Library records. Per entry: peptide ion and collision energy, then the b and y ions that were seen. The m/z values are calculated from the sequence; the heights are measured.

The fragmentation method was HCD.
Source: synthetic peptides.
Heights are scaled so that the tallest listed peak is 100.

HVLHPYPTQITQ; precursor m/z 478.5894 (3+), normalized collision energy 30
147.076 / 100 [y1+]
237.135 / 10 [b2+]
244.142 / 1 [b4++]
248.124 / 50 [y2+]
292.669 / 3 [b5++]
350.219 / 7 [b3+]
374.200 / 18 [b6++]
422.727 / 2 [b7++]
473.251 / 18 [b8++]
487.278 / 23 [b4+]
537.280 / 53 [b9++]
593.822 / 7 [b10++]
644.346 / 5 [b11++]
747.394 / 34 [b6+]
945.494 / 4 [b8+]
1073.553 / 14 [b9+]
1186.637 / 1 [b10+]

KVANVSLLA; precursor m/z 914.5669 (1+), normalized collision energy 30
203.139 / 4 [y2+]
228.171 / 5 [b2+]
299.208 / 9 [b3+]
316.223 / 2 [y3+]
413.251 / 15 [b4+]
512.319 / 78 [b5+]
599.351 / 37 [b6+]
712.435 / 100 [b7+]
825.519 / 97 [b8+]

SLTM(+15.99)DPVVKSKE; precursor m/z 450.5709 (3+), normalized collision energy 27
148.060 / 7 [y1+]
201.123 / 31 [b2+]
276.155 / 4 [y2+]
295.679 / 3 [y5++]
302.171 / 3 [b3+]
363.187 / 9 [y3+]
393.740 / 49 [y7++]
451.253 / 13 [y8++]
491.282 / 16 [y4+]
524.771 / 19 [y9++]
564.233 / 2 [b5+]
575.295 / 100 [y10++]
590.351 / 16 [y5+]
601.826 / 1 [b11++]
631.837 / 2 [y11++]
689.419 / 3 [y6+]
786.472 / 23 [y7+]
901.499 / 14 [y8+]

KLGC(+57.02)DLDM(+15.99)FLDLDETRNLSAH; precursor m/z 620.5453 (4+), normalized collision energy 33
156.077 / 100 [y1+]
227.114 / 16 [y2+]
242.186 / 4 [b2+]
299.208 / 2 [b3+]
314.146 / 9 [y3+]
399.714 / 6 [y7++]
401.692 / 5 [b7++]
459.238 / 3 [b4+]
464.236 / 7 [y8++]
475.210 / 7 [b8++]
521.749 / 9 [y9++]
541.273 / 1 [y5+]
574.265 / 11 [b5+]
578.291 / 18 [y10++]
605.286 / 1 [b10++]
635.805 / 41 [y11++]
687.349 / 6 [b6+]
692.347 / 21 [y12++]
765.881 / 10 [y13++]
784.360 / 1 [y20+++]
798.422 / 2 [y7+]
802.376 / 15 [b7+]
927.464 / 1 [y8+]
949.412 / 8 [b8+]
1042.491 / 3 [y9+]
1096.480 / 3 [b9+]

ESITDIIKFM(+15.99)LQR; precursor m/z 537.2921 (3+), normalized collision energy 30
175.119 / 6 [y1+]
217.082 / 15 [b2+]
303.178 / 4 [y2+]
330.166 / 20 [b3+]
355.686 / 1 [y5++]
416.262 / 8 [y3+]
419.734 / 30 [y6++]
476.276 / 38 [y7++]
532.818 / 36 [y8++]
563.297 / 8 [y4+]
590.331 / 63 [y9++]
640.855 / 100 [y10++]
697.397 / 15 [y11++]
710.365 / 34 [y5+]
740.913 / 7 [y12++]
838.460 / 23 [y6+]
951.544 / 8 [y7+]